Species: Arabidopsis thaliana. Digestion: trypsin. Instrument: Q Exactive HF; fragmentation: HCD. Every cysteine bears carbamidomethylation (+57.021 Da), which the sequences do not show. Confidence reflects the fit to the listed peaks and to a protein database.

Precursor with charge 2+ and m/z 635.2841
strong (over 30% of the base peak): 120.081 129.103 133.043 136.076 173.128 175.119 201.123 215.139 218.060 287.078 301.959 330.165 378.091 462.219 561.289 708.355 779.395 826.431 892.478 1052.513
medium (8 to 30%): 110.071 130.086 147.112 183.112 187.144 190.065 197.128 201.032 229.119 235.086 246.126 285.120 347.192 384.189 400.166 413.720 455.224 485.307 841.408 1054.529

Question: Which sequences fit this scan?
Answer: GCCLAFVDAEK
Estimated probability: 99%

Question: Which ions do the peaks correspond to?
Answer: immonium F 120.081 | y1-H2O 129.103 | y1-NH3 130.086 | immonium C(cam) 133.043 | y1 147.112 | a2 190.065 | b2 218.060 | y3-NH3 330.165 | y3 347.192 | b3 378.091 | y4 462.219 | y5 561.289 | y6 708.355 | y7 779.395 | y8 892.478 | y9 1052.513

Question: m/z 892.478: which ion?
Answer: The m/z 892.478 peak is y8, meaning the last 8 residues (LAFVDAEK), charge 1+.

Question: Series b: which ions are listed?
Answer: b2 and b3.

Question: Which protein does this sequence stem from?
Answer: Galacturonokinase (GALAK, Q8VYG2), residues 372 to 382; number of other genes with the same peptide: 2.

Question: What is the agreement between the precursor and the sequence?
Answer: From the calculated m/z, 635.2837, an error of +0.6 ppm follows.